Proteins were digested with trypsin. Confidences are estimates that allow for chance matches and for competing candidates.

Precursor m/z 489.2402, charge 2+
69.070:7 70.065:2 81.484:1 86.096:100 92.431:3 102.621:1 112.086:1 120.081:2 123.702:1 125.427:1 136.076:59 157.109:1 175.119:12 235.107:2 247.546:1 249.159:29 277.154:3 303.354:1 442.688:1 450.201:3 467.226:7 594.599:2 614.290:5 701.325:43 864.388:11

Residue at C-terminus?
R, arginine.

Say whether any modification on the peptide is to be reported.
No modifications to list.

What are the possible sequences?
IYSFYER
Probability correct: 99%
Other candidates: nothing close

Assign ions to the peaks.
* 86.10 = Imm-L/I
* 112.09 = Imm-R-NH3
* 120.08 = Imm-F
* 136.08 = Imm-Y
* 157.11 = y1-H2O
* 175.12 = y1
* 235.11 = int. SF
* 249.16 = a2
* 277.15 = b2
* 450.20 = y3-NH3
* 467.23 = y3
* 614.29 = y4
* 701.33 = y5
* 864.39 = y6

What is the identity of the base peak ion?
The peak at m/z 86.096 comes from Imm-L/I, that is, the immonium ion of leucine or isoleucine.

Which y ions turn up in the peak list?
y1, y3, y4, y5 and y6.

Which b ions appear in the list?
b2.

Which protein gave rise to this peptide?
C4-type zinc ribbon domain-containing protein (AM496_05450, A0ABD4B5F1, Helicobacter pylori), residues 175 to 181 (shared; other genes: 39).